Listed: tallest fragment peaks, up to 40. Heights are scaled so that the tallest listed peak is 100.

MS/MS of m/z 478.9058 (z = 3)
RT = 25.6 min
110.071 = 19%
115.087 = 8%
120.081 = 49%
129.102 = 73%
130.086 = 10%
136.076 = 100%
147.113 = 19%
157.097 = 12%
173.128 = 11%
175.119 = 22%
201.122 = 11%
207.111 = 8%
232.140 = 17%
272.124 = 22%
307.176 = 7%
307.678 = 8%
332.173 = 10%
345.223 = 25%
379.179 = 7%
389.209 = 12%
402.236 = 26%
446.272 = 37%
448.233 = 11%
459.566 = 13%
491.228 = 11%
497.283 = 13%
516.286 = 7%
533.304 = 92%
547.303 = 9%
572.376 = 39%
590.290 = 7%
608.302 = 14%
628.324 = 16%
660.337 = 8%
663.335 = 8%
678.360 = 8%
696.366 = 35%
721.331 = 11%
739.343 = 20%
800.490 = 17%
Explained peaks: 175.119 is y1 | 232.140 is y2 | 345.223 is y3 | 446.272 is y4 | 533.304 is y5 | 696.366 is y6 | 608.302 is b6 | 739.343 is b7 | 678.360 is y6-H2O | 590.290 is b6-H2O | 721.331 is b7-H2O | 120.081 is imm F | 136.076 is imm Y
Candidate: FTKGSSMYSTLGR
Conf.: almost certain, 99%
Mods: none
Formula: C62H99N17O20S
Monoisotopic mass: 1433.6973 Da
Precursor error: -1.2 ppm
Share of listed intensity explained: 51%
Bonds covered: 7 of 12

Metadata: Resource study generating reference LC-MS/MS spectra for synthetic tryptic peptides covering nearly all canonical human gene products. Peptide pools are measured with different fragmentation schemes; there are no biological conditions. Experimental condition: run type: standard. Precursor fragmentation: HCD. Origin: chemical peptide synthesis.